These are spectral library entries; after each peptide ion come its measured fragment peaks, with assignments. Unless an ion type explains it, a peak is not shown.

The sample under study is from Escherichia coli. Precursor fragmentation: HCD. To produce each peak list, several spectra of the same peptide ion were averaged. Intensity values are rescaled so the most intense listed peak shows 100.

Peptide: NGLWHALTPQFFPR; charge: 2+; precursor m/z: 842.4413
120.08	30	immonium F
159.09	24	immonium W
172.07	24	b2
175.12	44	y1
285.16	52	b3
607.33	37	y10^2
679.34	30	b6
791.43	59	y6
833.94	22	precursor-NH3^2
1005.56	69	y8
1076.60	100	y9
1213.66	64	y10
How sure: 0.99

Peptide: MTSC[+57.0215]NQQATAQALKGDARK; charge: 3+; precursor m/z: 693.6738
205.10	41	a2
215.08	23	b2-H2O
233.10	34	b2
248.07	24	SC[+57.0215] internal
302.12	21	b3-H2O
374.25	100	y3
546.30	46	y5
579.83	15	y11^2
615.35	29	y12^2
670.87	21	y13-NH3^2
674.39	27	y6
679.38	23	y13^2
679.88	23	y13^2 13C
734.90	22	y14-NH3^2
787.48	21	y7
800.43	24	y15^2
858.52	20	y8
880.45	14	y16^2
923.96	29	y17^2
1158.66	21	y11
1229.69	20	y12
How sure: 0.99

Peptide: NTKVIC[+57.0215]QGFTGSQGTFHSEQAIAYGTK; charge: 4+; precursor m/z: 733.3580
216.10	35	b2
305.18	49	y3
443.26	23	b4
468.25	63	y4
539.28	60	y5
556.35	42	b5
716.38	19	b6
723.41	34	y7
755.37	56	y14^2
862.92	22	y16^2
891.44	93	y17^2
901.46	55	b8
941.96	78	y18^2
942.46	100	y18^2 13C
1067.55	49	y10
1204.60	19	y11
How sure: 0.99

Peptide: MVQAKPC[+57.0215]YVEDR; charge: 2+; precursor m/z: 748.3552
104.05	5	immonium M
136.08	9	immonium Y
172.11	2	QA-CO internal
175.12	24	y1
200.10	9	QA internal
200.14	7	AK internal
203.12	30	a2
228.13	6	VQ internal
231.12	10	b2
290.15	10	y2
299.17	3	VQA internal
328.20	3	QAK internal
359.17	36	b3
430.21	11	b4
469.71	4	y7^2
518.26	3	y4
533.76	7	y8^2
624.29	7	y10-H2O^2
624.79	10	y10-NH3^2
633.31	7	y10^2
681.32	3	y5
938.40	100	y7
1066.50	14	y8
1137.54	14	y9
1248.57	2	y10-NH3
1265.60	6	y10
How sure: 0.99